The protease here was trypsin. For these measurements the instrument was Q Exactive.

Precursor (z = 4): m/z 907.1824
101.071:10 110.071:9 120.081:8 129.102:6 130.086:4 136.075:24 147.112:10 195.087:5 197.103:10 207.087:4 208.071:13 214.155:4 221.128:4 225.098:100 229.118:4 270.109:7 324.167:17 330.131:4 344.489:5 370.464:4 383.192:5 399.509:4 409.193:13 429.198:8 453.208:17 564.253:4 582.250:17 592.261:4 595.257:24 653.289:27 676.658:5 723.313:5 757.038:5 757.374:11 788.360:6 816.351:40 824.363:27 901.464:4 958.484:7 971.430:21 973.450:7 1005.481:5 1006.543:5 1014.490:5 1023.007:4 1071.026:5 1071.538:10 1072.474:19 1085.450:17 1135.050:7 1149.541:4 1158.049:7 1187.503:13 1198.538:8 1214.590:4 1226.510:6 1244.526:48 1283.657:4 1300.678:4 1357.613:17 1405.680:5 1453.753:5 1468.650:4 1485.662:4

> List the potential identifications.
SHVEEAYPGDILGLHNHGTIQIGDTFTQGEMMK
ID confidence: 0.99

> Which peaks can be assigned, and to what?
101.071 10 immonium Q
110.071 9 immonium H
120.081 8 immonium F
129.102 6 y1-H2O
130.086 4 y1-NH3
136.075 24 immonium Y
147.112 10 y1
195.087 5 int HG
197.103 10 a2
207.087 4 b2-H2O
208.071 13 ?
214.155 4 ?
221.128 4 ?
225.098 100 b2
229.118 4 int VE
270.109 7 int PGD
324.167 17 b3
330.131 4 int EEA
344.489 5 ?
370.464 4 ?
383.192 5 int PGDI
399.509 4 ?
409.193 13 y3
429.198 8 int VEEA
453.208 17 b4
564.253 4 ?
582.250 17 b5
592.261 4 ?
595.257 24 y5
653.289 27 b6
676.658 5 b19 3+
723.313 5 y6
757.038 5 b21 3+
757.374 11 b21 3+ 13C
788.360 6 a7
816.351 40 b7
824.363 27 y7
901.464 4 ?
958.484 7 ?
971.430 21 y8
973.450 7 ?
1005.481 5 b19-H2O 2+
1006.543 5 ?
1014.490 5 b19 2+
1023.007 4 ?
1071.026 5 b20 2+
1071.538 10 ?
1072.474 19 y9
1085.450 17 b10
1135.050 7 b21 2+
1149.541 4 y21-NH3 2+
1158.049 7 y21 2+
1187.503 13 y10
1198.538 8 b11
1214.590 4 y22 2+
1226.510 6 y11-H2O
1244.526 48 y11
1283.657 4 ?
1300.678 4 ?
1357.613 17 y12
1405.680 5 y26 2+
1453.753 5 ?
1468.650 4 y13-NH3
1485.662 4 y13